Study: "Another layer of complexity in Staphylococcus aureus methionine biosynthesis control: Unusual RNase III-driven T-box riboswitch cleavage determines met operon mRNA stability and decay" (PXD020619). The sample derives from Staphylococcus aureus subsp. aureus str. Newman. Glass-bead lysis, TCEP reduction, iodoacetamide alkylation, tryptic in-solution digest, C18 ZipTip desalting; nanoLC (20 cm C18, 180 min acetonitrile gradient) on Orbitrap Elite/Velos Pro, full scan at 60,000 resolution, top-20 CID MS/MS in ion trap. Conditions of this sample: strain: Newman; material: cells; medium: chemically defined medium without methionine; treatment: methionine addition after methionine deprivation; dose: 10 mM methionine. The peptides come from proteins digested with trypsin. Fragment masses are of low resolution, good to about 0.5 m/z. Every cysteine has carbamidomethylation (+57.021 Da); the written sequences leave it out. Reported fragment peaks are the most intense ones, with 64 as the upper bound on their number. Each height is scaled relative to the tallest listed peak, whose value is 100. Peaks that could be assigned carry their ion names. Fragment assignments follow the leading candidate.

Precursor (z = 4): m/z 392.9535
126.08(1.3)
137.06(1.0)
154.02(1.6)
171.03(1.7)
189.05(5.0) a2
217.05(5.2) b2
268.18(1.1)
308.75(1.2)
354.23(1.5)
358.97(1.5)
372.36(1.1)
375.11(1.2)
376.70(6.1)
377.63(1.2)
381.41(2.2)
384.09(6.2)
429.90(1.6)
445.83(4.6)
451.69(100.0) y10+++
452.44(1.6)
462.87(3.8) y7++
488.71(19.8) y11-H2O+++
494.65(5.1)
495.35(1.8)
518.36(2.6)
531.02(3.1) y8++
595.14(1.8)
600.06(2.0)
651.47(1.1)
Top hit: SEYEK(+8)YEHNILK(+8) [99%]
PTMs: a heavy SILAC label on K5 and a heavy SILAC label on K12
Theoretical neutral mass: 1567.7853 Da
Matched intensity: 73%
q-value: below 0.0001
Protein: D-alanine--D-alanine ligase (ddl, A6QIS7)
Residues: 153-164
Protein's organism: Staphylococcus aureus